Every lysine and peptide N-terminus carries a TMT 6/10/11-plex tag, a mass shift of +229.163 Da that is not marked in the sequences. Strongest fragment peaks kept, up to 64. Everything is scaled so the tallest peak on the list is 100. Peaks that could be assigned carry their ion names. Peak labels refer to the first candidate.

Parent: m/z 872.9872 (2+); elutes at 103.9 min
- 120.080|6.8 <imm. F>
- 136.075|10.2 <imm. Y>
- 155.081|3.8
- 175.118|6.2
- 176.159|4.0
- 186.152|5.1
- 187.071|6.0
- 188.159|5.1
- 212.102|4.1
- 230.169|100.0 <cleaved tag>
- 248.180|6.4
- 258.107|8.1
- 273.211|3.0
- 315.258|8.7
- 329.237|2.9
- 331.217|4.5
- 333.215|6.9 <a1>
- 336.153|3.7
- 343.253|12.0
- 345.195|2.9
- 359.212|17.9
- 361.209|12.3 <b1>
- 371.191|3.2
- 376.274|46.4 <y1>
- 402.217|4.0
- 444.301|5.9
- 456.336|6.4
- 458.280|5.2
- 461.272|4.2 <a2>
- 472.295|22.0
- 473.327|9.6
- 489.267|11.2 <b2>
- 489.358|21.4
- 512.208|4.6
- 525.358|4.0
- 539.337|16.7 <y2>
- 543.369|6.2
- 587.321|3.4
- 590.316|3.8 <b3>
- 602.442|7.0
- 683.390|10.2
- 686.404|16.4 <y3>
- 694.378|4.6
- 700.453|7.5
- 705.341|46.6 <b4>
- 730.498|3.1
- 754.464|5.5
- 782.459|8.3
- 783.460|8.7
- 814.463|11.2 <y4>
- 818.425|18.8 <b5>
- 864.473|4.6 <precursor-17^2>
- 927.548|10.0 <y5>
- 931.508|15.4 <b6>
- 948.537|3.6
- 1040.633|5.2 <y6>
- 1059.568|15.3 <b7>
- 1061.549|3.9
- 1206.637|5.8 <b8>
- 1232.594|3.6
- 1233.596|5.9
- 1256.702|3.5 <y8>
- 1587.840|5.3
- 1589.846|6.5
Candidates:
1. MQTDILQFYK, probability 0.99
PTMs: only the fixed ones
Elemental formula: C75[13C]8H131N15[15N]2O21S
Precursor mass error: -2.1 ppm
Matched intensity: 57%
Backbone bonds with an ion: 9 of 9
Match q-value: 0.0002
Source protein: Fatty acyl-CoA reductase (Sgp, Q9VLJ7)
Observed mass: 1743.960 Da
Order not fixed by the main ion series: none

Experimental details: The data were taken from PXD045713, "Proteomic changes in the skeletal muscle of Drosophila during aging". The sample analysed here came from Drosophila melanogaster. Recorded for this sample: run type: fraction series; strain: w1118; material: thorax (skeletal muscle), male; mixed conditions: age 1 week and 8 weeks; fraction: 5. The peptides result from digestion with trypsin. Run on Orbitrap Fusion, fragmented with HCD.